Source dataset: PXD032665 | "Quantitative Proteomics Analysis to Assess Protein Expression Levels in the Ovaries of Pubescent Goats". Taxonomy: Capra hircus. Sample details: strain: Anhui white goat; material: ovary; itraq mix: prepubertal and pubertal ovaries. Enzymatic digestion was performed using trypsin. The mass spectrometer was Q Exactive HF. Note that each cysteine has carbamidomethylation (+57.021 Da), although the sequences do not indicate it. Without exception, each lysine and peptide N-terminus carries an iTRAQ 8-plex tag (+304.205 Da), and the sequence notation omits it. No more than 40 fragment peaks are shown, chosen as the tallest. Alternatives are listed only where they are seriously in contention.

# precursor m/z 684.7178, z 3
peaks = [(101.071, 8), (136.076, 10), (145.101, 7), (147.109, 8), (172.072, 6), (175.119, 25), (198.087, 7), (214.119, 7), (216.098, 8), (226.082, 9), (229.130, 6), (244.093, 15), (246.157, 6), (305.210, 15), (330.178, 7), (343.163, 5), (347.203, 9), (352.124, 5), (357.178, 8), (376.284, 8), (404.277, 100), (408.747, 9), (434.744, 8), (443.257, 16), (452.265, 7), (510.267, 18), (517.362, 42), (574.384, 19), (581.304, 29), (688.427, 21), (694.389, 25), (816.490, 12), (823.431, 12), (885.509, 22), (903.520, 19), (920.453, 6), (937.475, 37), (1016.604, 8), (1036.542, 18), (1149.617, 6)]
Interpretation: VIGNQSLVNELAYTAR, near certain
Chemical formula: C83[13C]7H150N25[15N]O28 | Theoretical neutral mass: 2051.1318 Da | Share of listed intensity explained: 88% | Bond coverage: 15 of 15 | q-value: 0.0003 | Order not fixed by the main ion series: none
Ions assigned:
101.071 Q immonium
136.076 Y immonium
172.072 int GN
175.119 y_1+
198.087 int QS-H2O
214.119 int VN
216.098 int QS
226.082 int NE-H2O
229.130 y_2-NH3+
244.093 int NE
246.157 y_2+
330.178 y_3-NH3+
343.163 int VNE
347.203 y_3+
357.178 int NEL
376.284 a_1+
404.277 b_1+
510.267 y_4+
517.362 b_2+
574.384 b_3+
581.304 y_5+
688.427 b_4+
694.389 y_6+
816.490 b_5+
823.431 y_7+
885.509 b_6-H2O+
903.520 b_6+
920.453 y_8-NH3+
937.475 y_8+
1016.604 b_7+
1036.542 y_9+
1149.617 y_10+